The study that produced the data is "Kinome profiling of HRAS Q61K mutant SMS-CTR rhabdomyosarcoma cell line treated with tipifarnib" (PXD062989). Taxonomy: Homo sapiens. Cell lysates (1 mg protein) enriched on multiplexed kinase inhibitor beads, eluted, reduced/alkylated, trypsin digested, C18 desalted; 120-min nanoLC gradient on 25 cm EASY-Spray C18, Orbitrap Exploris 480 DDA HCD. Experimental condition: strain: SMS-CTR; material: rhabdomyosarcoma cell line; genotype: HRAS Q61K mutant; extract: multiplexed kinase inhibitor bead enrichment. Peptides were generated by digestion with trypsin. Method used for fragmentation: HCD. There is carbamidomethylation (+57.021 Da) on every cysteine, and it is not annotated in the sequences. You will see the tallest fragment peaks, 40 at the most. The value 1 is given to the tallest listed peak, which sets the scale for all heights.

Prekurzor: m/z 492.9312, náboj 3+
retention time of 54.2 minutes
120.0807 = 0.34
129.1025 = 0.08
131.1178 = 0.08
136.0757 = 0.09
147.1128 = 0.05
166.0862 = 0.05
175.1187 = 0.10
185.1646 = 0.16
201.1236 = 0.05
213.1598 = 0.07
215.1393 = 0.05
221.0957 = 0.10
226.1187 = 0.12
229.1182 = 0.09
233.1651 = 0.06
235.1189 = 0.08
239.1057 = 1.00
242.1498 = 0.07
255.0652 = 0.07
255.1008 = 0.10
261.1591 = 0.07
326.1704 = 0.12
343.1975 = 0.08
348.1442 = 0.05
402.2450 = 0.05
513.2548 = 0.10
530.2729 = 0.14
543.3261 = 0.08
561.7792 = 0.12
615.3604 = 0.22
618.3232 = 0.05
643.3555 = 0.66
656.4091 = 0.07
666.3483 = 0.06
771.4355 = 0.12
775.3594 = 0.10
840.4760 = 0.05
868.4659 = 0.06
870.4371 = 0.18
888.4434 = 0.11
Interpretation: LQLPHIEEDNLR - high
Elemental formula: C64H105N19O21
Theoretical neutral mass: 1475.7732 Da
Intensity explained: 16%
Cleavages seen: 7 of 11
Measured neutral mass: 1475.772 Da
Termini: one end was not made by the enzyme
Stretches of unproven order: L1-Q2, E7-D9, N10-L11
Assigned peaks: 175.12 [y1], 242.15 [b2], 402.25 [y3], 513.25 [y8^2], 561.78 [y9^2], 618.32 [y10^2], 775.36 [y6], 870.44 [y7-H2O], 888.44 [y7]